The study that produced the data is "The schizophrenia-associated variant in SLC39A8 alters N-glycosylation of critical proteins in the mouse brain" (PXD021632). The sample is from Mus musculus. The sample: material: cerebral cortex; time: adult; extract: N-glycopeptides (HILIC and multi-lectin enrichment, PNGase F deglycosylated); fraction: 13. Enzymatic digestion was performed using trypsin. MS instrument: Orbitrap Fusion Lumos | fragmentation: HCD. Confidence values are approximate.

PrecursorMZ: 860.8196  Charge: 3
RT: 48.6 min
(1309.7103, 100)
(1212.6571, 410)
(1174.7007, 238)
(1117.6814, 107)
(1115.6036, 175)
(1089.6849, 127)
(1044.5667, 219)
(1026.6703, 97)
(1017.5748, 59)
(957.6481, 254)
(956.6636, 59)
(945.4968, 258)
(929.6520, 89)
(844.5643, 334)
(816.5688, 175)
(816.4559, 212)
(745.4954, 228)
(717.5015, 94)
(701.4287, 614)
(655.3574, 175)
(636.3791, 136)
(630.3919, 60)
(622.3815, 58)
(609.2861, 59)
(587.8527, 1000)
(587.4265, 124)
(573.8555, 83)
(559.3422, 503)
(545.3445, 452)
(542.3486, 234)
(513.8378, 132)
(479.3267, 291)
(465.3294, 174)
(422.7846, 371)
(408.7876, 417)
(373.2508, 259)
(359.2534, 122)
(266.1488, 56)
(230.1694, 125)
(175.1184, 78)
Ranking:
- (tmt)-K(tmt)GTVLC(cam)GPPPAVEN(deam)ASLVGVR [almost certain, 99%]
Molecular formula: C108[13C]8H196N28[15N]2O33S
Share of listed intensity explained: 78%
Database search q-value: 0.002
Measured neutral mass: 2579.437 Da
Peak annotations: 175.1184 (y1), 630.3919 (y6), 701.4287 (y7), 816.4559 (y8), 945.4968 (y9), 1044.5667 (y10), 1115.6036 (y11), 1212.6571 (y12), 1309.7103 (y13), 655.3574 (y13 2+), 587.4265 (b1), 745.4954 (b3), 373.2508 (b3 2+), 844.5643 (b4), 422.7846 (b4 2+), 957.6481 (b5), 479.3267 (b5 2+), 1117.6814 (b6), 559.3422 (b6 2+), 1174.7007 (b7), 587.8527 (b7 2+), 636.3791 (b8 2+), 717.5015 (a3), 816.5688 (a4), 929.6520 (a5), 1089.6849 (a6), 266.1488 (internal PPA), 609.2861 (internal PPAVEN(deam)), 230.1694 (whole tag)